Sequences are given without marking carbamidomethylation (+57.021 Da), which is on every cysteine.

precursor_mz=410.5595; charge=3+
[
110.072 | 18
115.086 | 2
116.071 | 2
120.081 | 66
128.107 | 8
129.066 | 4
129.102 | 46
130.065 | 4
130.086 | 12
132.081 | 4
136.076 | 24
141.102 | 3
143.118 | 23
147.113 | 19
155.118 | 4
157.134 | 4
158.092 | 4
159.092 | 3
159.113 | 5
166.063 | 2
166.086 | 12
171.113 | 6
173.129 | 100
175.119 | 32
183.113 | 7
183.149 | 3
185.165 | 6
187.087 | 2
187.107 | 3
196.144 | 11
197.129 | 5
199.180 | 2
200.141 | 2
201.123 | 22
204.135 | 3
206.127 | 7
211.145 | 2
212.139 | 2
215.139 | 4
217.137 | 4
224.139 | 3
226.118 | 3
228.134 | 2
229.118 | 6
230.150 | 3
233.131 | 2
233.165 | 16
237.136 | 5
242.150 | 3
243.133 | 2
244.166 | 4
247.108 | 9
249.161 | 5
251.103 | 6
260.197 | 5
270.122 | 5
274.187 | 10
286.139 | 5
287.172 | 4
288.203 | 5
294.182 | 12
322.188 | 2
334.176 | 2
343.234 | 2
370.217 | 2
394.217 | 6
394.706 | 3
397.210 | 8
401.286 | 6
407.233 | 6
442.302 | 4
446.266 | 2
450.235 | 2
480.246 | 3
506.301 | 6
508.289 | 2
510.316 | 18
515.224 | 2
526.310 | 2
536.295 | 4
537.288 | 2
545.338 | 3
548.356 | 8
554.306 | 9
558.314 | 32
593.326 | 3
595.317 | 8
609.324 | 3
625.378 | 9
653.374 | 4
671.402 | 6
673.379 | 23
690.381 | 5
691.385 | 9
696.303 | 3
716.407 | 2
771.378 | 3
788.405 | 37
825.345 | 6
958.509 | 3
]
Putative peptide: TVAGIDYVHVR, high, 99%
Chemical formula: C55H88N16O16; Mass error: +0.2 ppm; Explained intensity: 38%; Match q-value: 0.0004
Peak assignments: Imm-H 110.072; Imm-Y 136.076; y1-NH3 158.092; a2 173.129; y1 175.119; b2-H2O 183.113; b2 201.123; y3(2+) 206.127; internal VAG 228.134; internal AGI 242.150; a3 244.166; y2 274.187; internal GID 286.139; y3-NH3 394.217; y6(2+) 394.706; y4 510.316; internal DYVH 515.224; y5 673.379; y6-NH3 771.378; y6 788.405; y8 958.509

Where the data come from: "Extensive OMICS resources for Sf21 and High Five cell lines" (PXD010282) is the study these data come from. Species in the dataset: Spodoptera frugiperda and Trichoplusia ni. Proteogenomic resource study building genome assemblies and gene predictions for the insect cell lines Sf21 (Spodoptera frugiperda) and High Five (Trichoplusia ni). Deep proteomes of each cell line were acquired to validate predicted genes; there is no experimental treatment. Enzyme used for proteolysis: trypsin. Charge deconvolution was applied to those fragments whose charge was readable.